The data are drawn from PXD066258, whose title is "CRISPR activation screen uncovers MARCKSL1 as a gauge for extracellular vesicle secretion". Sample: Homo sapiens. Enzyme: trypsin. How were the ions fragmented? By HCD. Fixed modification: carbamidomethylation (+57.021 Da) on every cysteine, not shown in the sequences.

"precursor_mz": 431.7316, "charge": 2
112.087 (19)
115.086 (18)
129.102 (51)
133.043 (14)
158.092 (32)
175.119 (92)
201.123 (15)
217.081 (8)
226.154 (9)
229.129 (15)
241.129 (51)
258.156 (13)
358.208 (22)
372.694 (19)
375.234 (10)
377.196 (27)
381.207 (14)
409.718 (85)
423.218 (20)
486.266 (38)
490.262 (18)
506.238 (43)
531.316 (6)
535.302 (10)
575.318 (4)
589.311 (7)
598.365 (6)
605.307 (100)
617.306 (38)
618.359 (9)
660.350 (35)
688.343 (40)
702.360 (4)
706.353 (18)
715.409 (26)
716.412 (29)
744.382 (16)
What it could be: {"TRVEMAR": 0.99}
Calculated mass: 861.4491 Da | Intensity explained: 63% | Bond coverage: 6 of 6 | Residues the ladder does not order: none
Labelled peaks:
112.087 (19) Imm-R-NH3
115.086 (18) ?
129.102 (51) ?
133.043 (14) ?
158.092 (32) y1-NH3
175.119 (92) y1
201.123 (15) ?
217.081 (8) ?
226.154 (9) ?
229.129 (15) y2-NH3
241.129 (51) b2-NH3
258.156 (13) b2
358.208 (22) ?
372.694 (19) y6-NH3²⁺
375.234 (10) ?
377.196 (27) y3
381.207 (14) y6²⁺
409.718 (85) ?
423.218 (20) p-NH3²⁺
486.266 (38) b4
490.262 (18) ?
506.238 (43) y4
531.316 (6) ?
535.302 (10) ?
575.318 (4) ?
589.311 (7) a5
598.365 (6) ?
605.307 (100) y5
617.306 (38) b5
618.359 (9) ?
660.350 (35) a6
688.343 (40) b6
702.360 (4) ?
706.353 (18) ?
715.409 (26) ?
716.412 (29) ?
744.382 (16) y6-NH3